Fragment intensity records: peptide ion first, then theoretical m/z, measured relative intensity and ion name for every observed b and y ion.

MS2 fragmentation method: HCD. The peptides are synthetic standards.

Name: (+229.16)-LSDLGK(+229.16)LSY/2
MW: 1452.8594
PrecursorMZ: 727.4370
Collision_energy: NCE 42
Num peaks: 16
182.08 1 y1
269.11 1 y2
343.25 31 b1
430.29 14 b2
536.84 20 b6++
545.31 100 b3
593.38 7 b7++
636.90 5 b8++
658.40 15 b4
715.42 17 b5
739.46 7 y4
796.48 15 y5
909.56 16 y6
1024.59 3 y7
1072.68 1 b6
1111.62 10 y8

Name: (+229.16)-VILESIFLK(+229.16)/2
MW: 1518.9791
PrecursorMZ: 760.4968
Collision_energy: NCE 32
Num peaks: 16
329.24 100 b1
376.28 63 y1
442.32 71 b2
489.36 34 y2
555.41 42 b3
636.43 61 y3
684.45 52 b4
749.51 24 y4
771.48 36 b5
836.54 44 y5
884.57 33 b6
965.59 35 y6
1031.63 29 b7
1078.67 45 y7
1144.72 14 b8
1191.76 45 y8

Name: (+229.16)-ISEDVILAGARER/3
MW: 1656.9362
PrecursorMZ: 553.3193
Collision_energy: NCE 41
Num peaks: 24
175.12 20 y1
266.15 2 y4++
294.66 2 y5++
304.16 4 y2
330.18 7 y6++
343.25 11 b1
386.72 11 y7++
430.29 5 b2
443.27 6 y8++
492.80 20 y9++
550.31 5 y10++
559.33 10 b3
588.32 10 y5
658.35 13 y12++
659.36 19 y6
674.36 100 b4
677.90 4 b11++
742.42 5 b12++
772.44 16 y7
773.42 56 b5
885.53 5 y8
886.51 19 b6
999.59 2 b7
1315.70 2 y12

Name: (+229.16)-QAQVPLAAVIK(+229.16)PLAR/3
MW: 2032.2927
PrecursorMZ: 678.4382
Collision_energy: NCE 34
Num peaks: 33
175.12 28 y1
246.16 3 y2
358.23 28 b1
359.24 4 y3
407.28 7 y5++
429.27 16 b2
456.29 37 y4
463.82 16 y6++
513.36 12 y7++
548.87 15 y8++
557.32 48 b3
584.39 16 y9++
640.93 1 y10++
656.39 100 b4
689.46 76 y11++
738.99 10 y12++
753.45 1 b5
789.51 36 b11++
803.02 5 y13++
813.55 13 y5
838.54 16 y14++
866.53 7 b6
894.58 5 b13++
926.63 18 y6
930.10 11 b14++
937.57 5 b7
1008.60 7 b8
1025.70 10 y7
1096.74 11 y8
1107.67 3 b9
1167.78 8 y9
1280.86 3 y10
1377.91 13 y11

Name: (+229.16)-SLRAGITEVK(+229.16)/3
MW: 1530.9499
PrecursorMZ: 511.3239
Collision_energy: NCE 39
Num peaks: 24
293.70 29 b3++
317.20 9 b1
329.22 3 b4++
357.73 12 b5++
376.28 100 y1
414.27 11 b6++
430.29 15 b2
464.79 10 b7++
473.79 3 y7++
475.34 97 y2
529.31 67 b8++
551.84 3 y8++
578.85 18 b9++
586.39 12 b3
604.39 53 y3
608.38 7 y9++
705.43 67 y4
714.45 4 b5
818.52 4 y5
827.53 4 b6
875.54 8 y6
928.58 4 b7
946.58 9 y7
1057.62 13 b8

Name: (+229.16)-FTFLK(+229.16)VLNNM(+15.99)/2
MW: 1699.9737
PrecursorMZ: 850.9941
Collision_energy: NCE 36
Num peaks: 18
166.05 4 y1
280.10 12 y2
377.24 52 b1
394.14 4 y3
478.29 30 b2
548.35 100 b5++
597.89 96 b6++
625.35 33 b3
654.43 84 b7++
711.45 90 b8++
738.44 32 b4
768.47 65 b9++
963.55 5 y6
1076.63 2 y7
1095.70 14 b5
1194.77 9 b6
1324.75 4 y9
1421.89 3 b8